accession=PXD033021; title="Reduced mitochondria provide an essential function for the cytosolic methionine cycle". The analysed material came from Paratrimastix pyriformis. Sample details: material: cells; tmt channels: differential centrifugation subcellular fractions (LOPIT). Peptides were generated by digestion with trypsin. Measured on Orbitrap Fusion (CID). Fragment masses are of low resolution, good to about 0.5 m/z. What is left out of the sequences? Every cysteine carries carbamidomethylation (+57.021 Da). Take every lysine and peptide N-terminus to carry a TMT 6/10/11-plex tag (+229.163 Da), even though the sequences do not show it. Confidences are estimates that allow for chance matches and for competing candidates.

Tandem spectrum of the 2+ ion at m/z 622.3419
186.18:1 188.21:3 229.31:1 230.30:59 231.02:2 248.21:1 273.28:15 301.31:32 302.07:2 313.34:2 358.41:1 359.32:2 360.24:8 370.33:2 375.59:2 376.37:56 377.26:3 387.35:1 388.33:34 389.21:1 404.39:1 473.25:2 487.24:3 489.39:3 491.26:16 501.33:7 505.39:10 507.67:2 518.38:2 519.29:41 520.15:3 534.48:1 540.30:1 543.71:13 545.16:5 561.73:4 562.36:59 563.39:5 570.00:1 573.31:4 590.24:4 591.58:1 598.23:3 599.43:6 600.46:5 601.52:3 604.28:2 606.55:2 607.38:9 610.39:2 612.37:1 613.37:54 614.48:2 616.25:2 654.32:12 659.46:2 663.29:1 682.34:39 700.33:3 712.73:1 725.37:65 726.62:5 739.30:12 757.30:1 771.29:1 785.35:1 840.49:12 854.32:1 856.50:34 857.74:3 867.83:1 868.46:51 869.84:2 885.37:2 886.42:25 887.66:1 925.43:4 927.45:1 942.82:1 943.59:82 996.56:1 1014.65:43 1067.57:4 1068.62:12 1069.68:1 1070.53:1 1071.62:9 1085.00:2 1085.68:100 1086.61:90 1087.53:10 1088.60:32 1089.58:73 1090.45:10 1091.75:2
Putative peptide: ASMYGEK - 99%
Modifications: only the fixed ones
Mass error: +0.7 ppm
Intensity explained: 52%
Bonds covered: 6 of 6
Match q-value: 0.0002
Source protein: CDP-diacylglycerol--inositol 3-phosphatidyltransferase (PAPYR_1205, A0ABQ8USD7)
Residues: 130-136
Observed mass: 1242.669 Da
Matched peaks:
273.28 → a1
301.31 → b1
359.32 → y1-NH3
360.24 → a2
370.33 → b2-H2O
376.37 → y1
377.26 → y1 iso1
388.33 → b2
389.21 → b2 iso1
491.26 → a3
501.33 → b3-H2O
505.39 → y2
519.29 → b3
520.15 → b3 iso1
562.36 → y3
563.39 → y3 iso1
613.37 → precursor-H2O^2
654.32 → a4
682.34 → b4
725.37 → y4
739.30 → b5
840.49 → a6
856.50 → y5
868.46 → b6
925.43 → y6-H2O
943.59 → y6